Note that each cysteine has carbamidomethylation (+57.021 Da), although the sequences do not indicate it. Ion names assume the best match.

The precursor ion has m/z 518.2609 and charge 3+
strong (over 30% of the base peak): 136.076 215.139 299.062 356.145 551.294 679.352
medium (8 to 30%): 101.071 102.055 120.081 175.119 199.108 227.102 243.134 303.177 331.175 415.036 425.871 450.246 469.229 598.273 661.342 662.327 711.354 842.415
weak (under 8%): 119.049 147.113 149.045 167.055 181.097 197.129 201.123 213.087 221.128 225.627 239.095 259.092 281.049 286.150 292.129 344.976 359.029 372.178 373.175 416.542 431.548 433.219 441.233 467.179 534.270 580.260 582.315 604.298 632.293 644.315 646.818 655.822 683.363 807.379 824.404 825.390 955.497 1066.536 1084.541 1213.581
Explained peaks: imm(Q) at 101.071, imm(E) at 102.055, imm(F) at 120.081, imm(Y) at 136.076, y1 at 175.119, int(EP-CO) at 199.108, a2 at 215.139, y3++ at 225.627, int(EP) at 227.102, b2 at 243.134, int(EE) at 259.092, y2-NH3 at 286.150, int(YQ) at 292.129, y2 at 303.177, y5-H2O++ at 331.175, int(EPE) at 356.145, int(EEL) at 372.178, y3-NH3 at 433.219, a4 at 441.233, y3 at 450.246, b4 at 469.229, y4-NH3 at 534.270, y4 at 551.294, b5-H2O at 580.260, b5 at 598.273, int(PEELY) at 632.293, y10-H2O++ at 646.818, y10++ at 655.822, y5-H2O at 661.342, y5-NH3 at 662.327, y5 at 679.352, a6 at 683.363, b6 at 711.354, y6-H2O at 824.404, y6-NH3 at 825.390, y6 at 842.415, y7 at 955.497, y8-H2O at 1066.536, y8 at 1084.541, y9 at 1213.581
Shortlist:
- LEPEELYQTFQR (prob. 0.99)
PTMs: none
Calculated monoisotopic mass: 1551.7569 Da
Explained intensity: 84%
Cleavages seen: 10 of 11
Source protein: Elongation factor 2 (EEF2, P13639)
Organism: Homo sapiens
Observed mass: 1551.761 Da
Residues whose order the peaks leave open: L1-E2

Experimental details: Sample from Homo sapiens. Ions fragmented via HCD.